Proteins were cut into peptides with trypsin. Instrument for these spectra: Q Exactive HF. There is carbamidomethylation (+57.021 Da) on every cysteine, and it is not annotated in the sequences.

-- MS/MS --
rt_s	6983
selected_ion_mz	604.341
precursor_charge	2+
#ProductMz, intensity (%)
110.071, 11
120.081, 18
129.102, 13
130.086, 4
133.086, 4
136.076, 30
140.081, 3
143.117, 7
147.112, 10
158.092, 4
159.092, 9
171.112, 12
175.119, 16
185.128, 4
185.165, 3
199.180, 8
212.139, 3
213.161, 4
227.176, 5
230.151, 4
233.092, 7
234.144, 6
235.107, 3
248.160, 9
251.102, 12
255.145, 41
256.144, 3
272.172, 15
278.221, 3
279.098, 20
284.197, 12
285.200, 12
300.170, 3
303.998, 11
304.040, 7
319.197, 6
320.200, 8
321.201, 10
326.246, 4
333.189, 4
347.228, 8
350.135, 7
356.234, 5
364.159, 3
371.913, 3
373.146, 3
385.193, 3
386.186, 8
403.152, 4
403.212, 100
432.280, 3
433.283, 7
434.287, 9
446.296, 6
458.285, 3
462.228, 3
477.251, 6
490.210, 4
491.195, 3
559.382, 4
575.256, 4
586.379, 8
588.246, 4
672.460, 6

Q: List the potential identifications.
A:
* YDAWLIVLSK	confident

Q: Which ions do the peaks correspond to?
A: 136.076 -> Y immonium, 279.098 -> b2, 129.102 -> y1-H2O, 251.102 -> a2, 147.112 -> y1, 159.092 -> W immonium, 347.228 -> y3, 350.135 -> b3, 446.296 -> y4, 234.144 -> y2, 672.460 -> y6, 130.086 -> y1-NH3, 559.382 -> y5

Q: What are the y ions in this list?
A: y1, y2, y3, y4, y5 and y6.

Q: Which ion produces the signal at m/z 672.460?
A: The m/z 672.460 peak is y6, meaning the last 6 residues (LIVLSK), charge 1+.